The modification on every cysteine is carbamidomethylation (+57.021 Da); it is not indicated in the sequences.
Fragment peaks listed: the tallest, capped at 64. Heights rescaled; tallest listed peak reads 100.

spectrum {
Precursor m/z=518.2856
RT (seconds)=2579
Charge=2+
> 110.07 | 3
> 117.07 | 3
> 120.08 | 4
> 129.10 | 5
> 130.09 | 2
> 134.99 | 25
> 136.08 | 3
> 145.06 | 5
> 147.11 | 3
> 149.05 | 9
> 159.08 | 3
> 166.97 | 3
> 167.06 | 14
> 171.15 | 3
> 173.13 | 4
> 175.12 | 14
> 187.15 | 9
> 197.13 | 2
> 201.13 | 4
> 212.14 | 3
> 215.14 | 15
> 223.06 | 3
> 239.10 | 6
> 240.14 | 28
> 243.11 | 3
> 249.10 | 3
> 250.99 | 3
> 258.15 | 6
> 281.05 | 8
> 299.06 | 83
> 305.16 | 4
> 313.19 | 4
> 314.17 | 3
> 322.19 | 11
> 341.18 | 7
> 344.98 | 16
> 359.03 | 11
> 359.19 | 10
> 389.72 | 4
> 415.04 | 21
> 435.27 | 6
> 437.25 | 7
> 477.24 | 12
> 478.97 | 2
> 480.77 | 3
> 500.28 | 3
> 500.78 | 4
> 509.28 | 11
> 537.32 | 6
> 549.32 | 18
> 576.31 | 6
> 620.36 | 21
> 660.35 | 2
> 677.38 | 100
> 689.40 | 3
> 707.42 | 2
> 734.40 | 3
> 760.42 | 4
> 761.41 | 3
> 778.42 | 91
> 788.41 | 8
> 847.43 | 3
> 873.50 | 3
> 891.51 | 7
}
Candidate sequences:
1. GSLTGANIFR, probability 0.80
2. GSLTGANLFR, probability 0.20
Observed mass: 1034.557 Da
Explained peaks (best match): 677.38: y6; 778.42: y7; 240.14: b3-H2O; 620.36: y5; 549.32: y4; 215.14: internal LT; 175.12: y1; 322.19: y2; 509.28: precursor-H2O++; 359.19: b4; 187.15: internal LT-CO; 891.51: y8; 437.25: y8-H2O++; 341.18: b4-H2O; 435.27: y3; 258.15: b3; 145.06: b2; 760.42: y7-H2O; 201.13: internal SL; 120.08: Imm-F; 305.16: y2-NH3; 173.13: internal SL-CO; 389.72: y7++; 159.08: internal TG; 480.77: y9-H2O++; 873.50: y8-H2O; 117.07: a2; 243.11: internal GAN; 197.13: internal LT-H2O; 660.35: y6-NH3

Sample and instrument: The sample derives from Homo sapiens. The experiment used HCD for fragmentation.